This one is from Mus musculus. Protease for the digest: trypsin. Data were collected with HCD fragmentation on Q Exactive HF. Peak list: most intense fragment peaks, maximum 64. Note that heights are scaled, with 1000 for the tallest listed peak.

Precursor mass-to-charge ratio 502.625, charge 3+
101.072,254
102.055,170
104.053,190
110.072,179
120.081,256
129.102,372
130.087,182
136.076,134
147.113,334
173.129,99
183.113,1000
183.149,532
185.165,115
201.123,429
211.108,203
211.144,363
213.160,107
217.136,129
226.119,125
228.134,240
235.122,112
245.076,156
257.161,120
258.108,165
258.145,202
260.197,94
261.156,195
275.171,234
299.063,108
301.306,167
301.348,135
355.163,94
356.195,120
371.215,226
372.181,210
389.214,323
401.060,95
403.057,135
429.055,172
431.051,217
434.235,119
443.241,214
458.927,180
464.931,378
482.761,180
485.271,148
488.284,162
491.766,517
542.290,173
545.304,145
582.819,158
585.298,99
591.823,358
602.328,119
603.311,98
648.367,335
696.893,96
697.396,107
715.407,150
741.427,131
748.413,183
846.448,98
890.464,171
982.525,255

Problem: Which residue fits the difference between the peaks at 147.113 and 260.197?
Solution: The gap amounts to 113.084; the matching residue is leucine or isoleucine (L/I) at residue mass 113.084.

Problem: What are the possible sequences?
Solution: LPLVTPHTQCRLK
Confidence: very strong

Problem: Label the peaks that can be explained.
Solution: 101.072 imm Q, 110.072 imm H, 129.102 y1-H2O, 130.087 y1-NH3, 147.113 y1, 183.149 a2, 211.144 b2, 260.197 y2, 434.235 y7-H2O²⁺, 443.241 y7²⁺, 464.931 y12³⁺, 482.761 y8-H2O²⁺, 491.766 y8²⁺, 542.290 y9²⁺, 582.819 y10-H2O²⁺, 591.823 y10²⁺, 648.367 y11²⁺, 696.893 y12²⁺, 697.396 y12²⁺ 13C, 748.413 y6, 982.525 y8